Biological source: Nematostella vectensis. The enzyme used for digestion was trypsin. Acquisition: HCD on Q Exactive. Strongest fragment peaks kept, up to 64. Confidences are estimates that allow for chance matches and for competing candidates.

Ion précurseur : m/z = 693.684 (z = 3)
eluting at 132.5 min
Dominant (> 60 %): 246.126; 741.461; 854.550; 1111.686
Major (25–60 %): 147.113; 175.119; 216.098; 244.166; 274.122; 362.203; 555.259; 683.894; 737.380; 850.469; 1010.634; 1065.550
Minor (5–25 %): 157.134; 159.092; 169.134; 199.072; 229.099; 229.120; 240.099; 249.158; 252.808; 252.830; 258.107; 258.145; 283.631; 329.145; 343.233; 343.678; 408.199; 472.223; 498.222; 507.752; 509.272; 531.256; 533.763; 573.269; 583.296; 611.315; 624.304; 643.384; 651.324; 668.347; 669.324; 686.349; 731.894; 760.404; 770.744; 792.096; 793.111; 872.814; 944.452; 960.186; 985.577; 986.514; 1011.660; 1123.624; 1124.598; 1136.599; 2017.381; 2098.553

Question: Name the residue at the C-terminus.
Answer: The residue is lysine (K).

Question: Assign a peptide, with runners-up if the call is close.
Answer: {"PTAMATIEQASQLLDFSQK": 0.99}

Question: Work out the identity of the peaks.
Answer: 147.113 = y1; 258.145 = y2-NH3; 274.122 = internal AMA; 329.145 = internal EQA; 362.203 = y3; 472.223 = b5; 509.272 = y4; 555.259 = b6-H2O; 573.269 = b6; 624.304 = y5; 668.347 = b7-H2O; 686.349 = b7; 737.380 = y6; 850.469 = y7; 1065.550 = y9; 1136.599 = y10

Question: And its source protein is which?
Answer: Exportin-1 (NEMVEDRAFT_v1g182854, A7RWU3), residues 2 to 20.

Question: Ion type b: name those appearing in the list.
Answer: b5, b6 and b7.